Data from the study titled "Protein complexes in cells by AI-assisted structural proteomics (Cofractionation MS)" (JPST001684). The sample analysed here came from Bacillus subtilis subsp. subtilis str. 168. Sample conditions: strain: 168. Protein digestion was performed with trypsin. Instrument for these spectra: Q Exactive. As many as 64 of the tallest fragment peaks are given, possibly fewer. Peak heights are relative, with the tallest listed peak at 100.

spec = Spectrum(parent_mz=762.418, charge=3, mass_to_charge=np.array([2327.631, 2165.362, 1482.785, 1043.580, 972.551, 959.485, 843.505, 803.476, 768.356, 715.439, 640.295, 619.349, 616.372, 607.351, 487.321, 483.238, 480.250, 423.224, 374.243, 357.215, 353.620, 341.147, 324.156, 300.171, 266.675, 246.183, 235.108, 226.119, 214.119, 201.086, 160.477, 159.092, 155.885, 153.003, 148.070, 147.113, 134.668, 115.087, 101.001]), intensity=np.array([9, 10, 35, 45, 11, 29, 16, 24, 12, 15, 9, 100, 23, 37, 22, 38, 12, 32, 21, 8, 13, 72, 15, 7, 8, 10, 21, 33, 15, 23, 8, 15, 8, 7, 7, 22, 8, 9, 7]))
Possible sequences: {"LAPPEVPVPQDVAEQVEIQVK": "very strong"}
Mods: none | Elemental formula: C103H169N25O33 | Monoisotopic mass: 2284.2315 Da | From protein: tRNA uridine 5-carboxymethylaminomethyl modification enzyme MnmG (mnmG, P25812) | Location: 526-546 | Taxon: Bacillus subtilis | Measured neutral mass: 2284.232 Da | Residues the ladder does not order: L1-V6, P7-V8, P9-V12
Labelled peaks:
619.35	internal PPEVPV
341.15	internal PQD
1043.58	y9
607.35	b6
1482.79	y13
423.22	internal PPEV
803.48	b8
616.37	y5
487.32	y4
147.11	y1
374.24	y3
843.51	y7
324.16	internal PPE
715.44	y6
972.55	y8
246.18	y2
640.30	internal PQDVAE
357.22	y3-NH3
300.17	y5-NH3++